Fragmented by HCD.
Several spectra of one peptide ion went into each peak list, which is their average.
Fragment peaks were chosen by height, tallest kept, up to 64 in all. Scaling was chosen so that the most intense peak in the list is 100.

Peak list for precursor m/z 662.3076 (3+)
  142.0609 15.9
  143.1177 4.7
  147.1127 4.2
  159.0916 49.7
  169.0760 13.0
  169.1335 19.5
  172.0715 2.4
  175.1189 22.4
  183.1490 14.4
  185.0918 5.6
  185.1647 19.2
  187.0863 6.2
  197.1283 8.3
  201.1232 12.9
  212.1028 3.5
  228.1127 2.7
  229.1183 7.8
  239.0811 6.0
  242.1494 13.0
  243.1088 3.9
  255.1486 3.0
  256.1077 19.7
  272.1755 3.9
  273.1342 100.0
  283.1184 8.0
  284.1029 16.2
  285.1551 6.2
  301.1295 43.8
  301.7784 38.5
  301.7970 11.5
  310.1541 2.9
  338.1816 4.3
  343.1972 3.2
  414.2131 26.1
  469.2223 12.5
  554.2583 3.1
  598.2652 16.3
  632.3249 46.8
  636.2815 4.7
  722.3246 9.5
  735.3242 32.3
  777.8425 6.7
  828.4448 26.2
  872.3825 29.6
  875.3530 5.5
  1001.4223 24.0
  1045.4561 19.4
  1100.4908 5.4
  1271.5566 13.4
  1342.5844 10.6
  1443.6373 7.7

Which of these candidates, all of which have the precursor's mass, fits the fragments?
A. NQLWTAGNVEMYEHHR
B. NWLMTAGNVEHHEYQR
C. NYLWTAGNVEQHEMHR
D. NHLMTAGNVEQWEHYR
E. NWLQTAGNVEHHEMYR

Answer: E
Matched b and y ion counts: 10 for A, 3 for B, 1 for C, 3 for D and 15 for E.

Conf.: high, 99%
Ions assigned: 159.0916 [Imm-W]; 172.0715 [int. GN]; 175.1189 [y1]; 201.1232 [int. VE-CO]; 229.1183 [int. VE]; 242.1494 [int. LQ]; 243.1088 [int. AGN]; 273.1342 [a2]; 283.1184 [b2-H2O]; 284.1029 [b2-NH3]; 301.1295 [b2]; 338.1816 [y2]; 343.1972 [int. LQT]; 414.2131 [b3]; 469.2223 [y3]; 598.2652 [y4]; 636.2815 [y10++]; 722.3246 [y12++]; 735.3242 [y5]; 777.8425 [y13-NH3++]; 872.3825 [y6]; 1001.4223 [y7]; 1100.4908 [y8]; 1271.5566 [y10]; 1342.5844 [y11]; 1443.6373 [y12]